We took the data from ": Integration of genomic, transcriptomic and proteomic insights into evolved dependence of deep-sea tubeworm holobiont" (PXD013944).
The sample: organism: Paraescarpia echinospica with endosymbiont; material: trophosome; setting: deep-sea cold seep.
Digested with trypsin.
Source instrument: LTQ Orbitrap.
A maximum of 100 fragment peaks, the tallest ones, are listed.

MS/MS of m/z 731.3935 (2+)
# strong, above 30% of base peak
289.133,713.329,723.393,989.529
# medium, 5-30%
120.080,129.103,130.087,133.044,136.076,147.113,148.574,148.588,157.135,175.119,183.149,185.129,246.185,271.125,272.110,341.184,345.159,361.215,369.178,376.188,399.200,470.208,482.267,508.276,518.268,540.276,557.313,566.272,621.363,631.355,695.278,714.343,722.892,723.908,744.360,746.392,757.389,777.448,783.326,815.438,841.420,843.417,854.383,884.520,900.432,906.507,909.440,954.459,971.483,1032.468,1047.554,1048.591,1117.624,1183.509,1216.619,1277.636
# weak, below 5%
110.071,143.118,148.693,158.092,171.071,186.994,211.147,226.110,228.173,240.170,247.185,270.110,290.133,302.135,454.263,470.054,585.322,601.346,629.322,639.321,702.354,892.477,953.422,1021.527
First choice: ALC[+57.0215]KPDGVLFDVK (almost certain)
PTMs: carbamidomethylation on C3 | Formula: C66H108N16O19S
Labelled peaks: imm F (120.080), y1-H2O (129.103), y1-NH3 (130.087), imm C(cam) (133.044), y1 (147.113), a2 (157.135), b2 (185.129), y2 (246.185), int(PDG) (270.110), int(KPD) (341.184), b3 (345.159), y3 (361.215), int(PDGV) (369.178), int(LFD) (376.188), y4 (508.276), y5 (621.363), y11 2+ (639.321), p-NH3 2+ (722.892), y7 (777.448), b8 (841.420), y8 (892.477), y9 (989.529), y10 (1117.624), b11 (1216.619), y11 (1277.636)